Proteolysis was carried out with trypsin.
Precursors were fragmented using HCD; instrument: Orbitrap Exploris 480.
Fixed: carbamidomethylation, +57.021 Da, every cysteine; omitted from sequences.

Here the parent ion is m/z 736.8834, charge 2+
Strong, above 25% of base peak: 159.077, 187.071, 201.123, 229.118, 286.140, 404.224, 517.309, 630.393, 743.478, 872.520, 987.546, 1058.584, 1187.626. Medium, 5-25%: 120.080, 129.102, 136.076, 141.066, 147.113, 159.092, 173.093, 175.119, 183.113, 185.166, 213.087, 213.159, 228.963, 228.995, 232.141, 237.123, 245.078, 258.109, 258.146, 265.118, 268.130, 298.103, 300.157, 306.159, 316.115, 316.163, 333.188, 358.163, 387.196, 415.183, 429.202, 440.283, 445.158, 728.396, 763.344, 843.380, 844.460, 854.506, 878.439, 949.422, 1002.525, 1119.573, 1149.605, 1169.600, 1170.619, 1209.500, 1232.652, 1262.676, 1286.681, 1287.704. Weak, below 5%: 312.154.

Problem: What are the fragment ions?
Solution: 175.119 y1 | 232.141 y2 | 333.188 y3 | 404.224 y4 | 517.309 y5 | 630.393 y6 | 743.478 y7 | 872.520 y8 | 987.546 y9 | 1058.584 y10 | 1187.626 y11 | 187.071 b2 | 286.140 b3 | 415.183 b4 | 843.380 b8 | 316.163 y3-NH3 | 387.196 y4-NH3 | 854.506 y8-H2O | 268.130 b3-H2O | 159.077 a2 | 258.146 a3 | 173.093 int. AT | 201.123 int. EV-CO | 229.118 int. EV | 245.078 int. DE | 298.103 int. EAD-H2O | 300.157 int. VEA | 316.115 int. EAD | 358.163 int. EVE | 445.158 int. EADE

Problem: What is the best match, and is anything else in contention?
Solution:
- GEVEADEILLATGR (prob. 0.99)

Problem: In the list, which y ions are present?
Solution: y1, y2, y3, y4, y5, y6, y7, y8, y9, y10 and y11.

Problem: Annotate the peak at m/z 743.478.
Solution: It is y7 at m/z 743.478: the last 7 residues (ILLATGR), charge 1+.

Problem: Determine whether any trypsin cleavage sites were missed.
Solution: The peptide contains none.

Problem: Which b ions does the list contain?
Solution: b2, b3, b4 and b8.